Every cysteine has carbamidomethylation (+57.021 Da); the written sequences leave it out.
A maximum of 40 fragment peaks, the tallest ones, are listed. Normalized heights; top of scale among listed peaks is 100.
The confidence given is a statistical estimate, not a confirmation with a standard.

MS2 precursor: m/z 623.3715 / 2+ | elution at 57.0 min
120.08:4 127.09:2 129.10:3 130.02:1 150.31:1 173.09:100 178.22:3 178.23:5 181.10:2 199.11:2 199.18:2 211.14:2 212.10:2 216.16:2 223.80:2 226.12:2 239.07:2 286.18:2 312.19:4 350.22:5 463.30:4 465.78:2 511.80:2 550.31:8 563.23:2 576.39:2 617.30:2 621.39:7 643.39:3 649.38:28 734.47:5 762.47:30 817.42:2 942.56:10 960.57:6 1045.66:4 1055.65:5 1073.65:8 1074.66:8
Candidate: LWLHVLPTLPG, probability 0.99
Modified residues: none | Chemical formula: C62H96N14O13 | Matched intensity: 84% | Bond coverage: 5 of 10 | Protein match: Inhibin beta E chain (INHBE, P58166) | Protein positions: 126-136 | Organism: Homo sapiens | Residues whose order the peaks leave open: L1-H4, P7-T8, P10-G11
Assignments:
mz,ion
173.09,y2
181.10,internal PT-H2O
199.11,internal PT
211.14,internal LP
286.18,y3
312.19,internal LPT
350.22,internal LHV
463.30,internal LHVL
550.31,b4
621.39,a5
649.38,b5
734.47,a6
762.47,b6
942.56,b8-H2O
960.57,b8
1045.66,a9
1055.65,b9-H2O
1073.65,b9
1074.66,b9 13C

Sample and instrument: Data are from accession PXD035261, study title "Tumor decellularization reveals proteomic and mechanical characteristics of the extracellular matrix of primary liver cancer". The sample derives from Homo sapiens. Enzymatic digestion was performed using trypsin. Instrument = Orbitrap Fusion Lumos; fragmentation = HCD.